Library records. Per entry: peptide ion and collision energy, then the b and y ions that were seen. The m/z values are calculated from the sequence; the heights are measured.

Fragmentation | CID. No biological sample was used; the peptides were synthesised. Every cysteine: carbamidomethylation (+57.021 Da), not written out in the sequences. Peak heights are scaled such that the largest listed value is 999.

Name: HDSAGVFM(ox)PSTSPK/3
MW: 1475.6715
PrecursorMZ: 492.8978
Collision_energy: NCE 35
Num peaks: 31
147.113 14 y1
166.102 2 y3^2
234.596 23 b5^2
244.166 22 y2
253.093 11 b2
260.142 12 y5^2
284.130 21 b6^2
308.669 256 y6^2
331.198 25 y3
340.125 26 b3
357.664 281 b7^2
382.186 222 y7^2
411.162 38 b4
431.182 999 b8^2
455.721 257 y8^2
468.184 89 b5
479.708 80 b9^2
505.255 26 y9^2
523.224 34 b10^2
533.766 3 y10^2
567.252 375 b6
569.284 13 y11^2
573.748 61 b11^2
616.330 963 y6
617.264 307 b12^2
665.790 32 b13^2
714.321 233 b7
763.365 143 y7
861.356 114 b8
910.434 26 y8
1146.488 4 b11

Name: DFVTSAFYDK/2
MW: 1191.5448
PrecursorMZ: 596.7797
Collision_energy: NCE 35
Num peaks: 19
262.140 34 y2
263.103 363 b2
362.171 274 b3
365.674 1 y6^2
416.198 3 y7^2
425.203 78 y3
463.219 141 b4
465.732 53 y8^2
539.266 10 y9^2
550.251 30 b5
572.271 125 y4
621.288 43 b6
643.309 138 y5
730.341 292 y6
768.356 56 b7
831.388 999 y7
930.457 606 y8
931.420 242 b8
1046.447 23 b9

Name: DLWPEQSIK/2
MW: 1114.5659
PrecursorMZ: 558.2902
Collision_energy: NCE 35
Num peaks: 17
229.118 76 b2
260.197 3 y2
347.229 9 y3
351.195 9 y6^2
415.198 440 b3
444.235 594 y7^2
475.287 8 y4
500.777 6 y8^2
512.250 5 b4
604.330 6 y5
641.293 5 b5
701.383 999 y6
769.352 7 b6
856.384 2 b7
887.462 192 y7
969.468 15 b8
1000.546 1 y8

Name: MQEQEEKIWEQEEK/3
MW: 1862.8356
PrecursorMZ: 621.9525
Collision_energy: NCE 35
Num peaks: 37
203.103 1 y3^2
260.106 87 b2
267.132 1 y4^2
276.155 29 y2
331.653 1 y5^2
389.149 32 b3
405.198 6 y3
424.693 31 y6^2
452.197 10 b7^2
481.235 28 y7^2
508.740 24 b8^2
517.208 15 b4
533.257 47 y4
545.282 33 y8^2
601.779 42 b9^2
609.804 156 y9^2
646.250 21 b5
662.299 92 y5
666.300 25 b10^2
674.325 38 y10^2
730.330 46 b11^2
738.354 138 y11^2
775.293 26 b6
794.851 79 b12^2
802.876 999 y12^2
848.378 152 y6
866.905 300 y13^2
903.388 34 b7
961.463 32 y7
1016.472 34 b8
1089.557 7 y8
1202.551 7 b9
1218.600 3 y9
1331.594 4 b10
1347.643 2 y10
1459.652 1 b11
1475.701 1 y11

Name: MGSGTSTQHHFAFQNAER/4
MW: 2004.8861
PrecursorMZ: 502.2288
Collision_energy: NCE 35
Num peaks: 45
175.119 141 y1
188.103 19 y3^2
189.069 82 b2
245.124 24 y4^2
276.101 118 b3
304.162 286 y2
309.154 48 y5^2
342.147 17 b10^3
373.849 54 y9^3
375.199 362 y3
382.688 209 y6^2
391.170 79 b11^3
414.849 254 b12^3
418.206 45 y7^2
419.535 18 y10^3
434.170 42 b5
462.222 107 y11^3
463.872 386 b13^3
489.242 999 y4
491.741 164 y8^2
495.904 70 y12^3
506.558 19 b14^3
544.572 780 b15^3
558.597 82 y14^3
560.270 50 y9^2
568.251 194 b16^3
586.251 62 b11^2
611.265 25 b17^3
617.300 250 y5
621.770 441 b12^2
622.250 441 b7
695.304 499 b13^2
743.353 659 y12^2
764.369 129 y6
786.869 58 y13^2
816.355 213 b15^2
835.406 24 y7
837.393 20 y14^2
851.873 12 b16^2
865.903 6 y15^2
887.368 1 b9
916.394 2 b17^2
982.474 4 y8
1119.533 2 y9
1171.495 1 b11